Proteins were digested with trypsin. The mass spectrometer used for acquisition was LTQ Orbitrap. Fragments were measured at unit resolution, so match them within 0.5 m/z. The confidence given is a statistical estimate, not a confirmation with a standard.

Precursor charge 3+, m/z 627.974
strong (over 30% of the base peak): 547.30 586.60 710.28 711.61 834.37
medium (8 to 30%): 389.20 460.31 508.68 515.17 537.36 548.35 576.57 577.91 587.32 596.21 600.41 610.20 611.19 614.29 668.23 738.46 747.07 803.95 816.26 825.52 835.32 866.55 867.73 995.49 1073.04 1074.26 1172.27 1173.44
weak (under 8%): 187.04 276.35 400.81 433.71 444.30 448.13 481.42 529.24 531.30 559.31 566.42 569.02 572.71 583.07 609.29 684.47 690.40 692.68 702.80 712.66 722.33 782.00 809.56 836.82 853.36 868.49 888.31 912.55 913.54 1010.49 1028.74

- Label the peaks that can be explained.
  {"y3": 389.20, "y4": 460.31, "y5": 547.30, "y6": 710.28, "y7": 809.56, "y8": 866.55, "y8^2+": 433.71, "y9": 995.49, "y16^2+": 834.37, "b5": 515.17, "b6": 614.29, "b8": 816.26, "b9^2+": 444.30, "b10^2+": 508.68, "b11^2+": 537.36, "b12": 1172.27, "b12^2+": 586.60, "b13^2+": 668.23, "b14^2+": 711.61, "b16^2+": 803.95, "y5-18": 529.24, "y16-18^2+": 825.52, "b6-18": 596.21, "b12-18^2+": 577.91, "b14-18^2+": 702.80, "b15-18^2+": 738.46, "a2": 187.04, "y5 iso1": 548.35, "y8 iso1": 867.73, "b12 iso1": 1173.44}

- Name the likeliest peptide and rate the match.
  TIDANVSDAEGVYSALEK, 0.99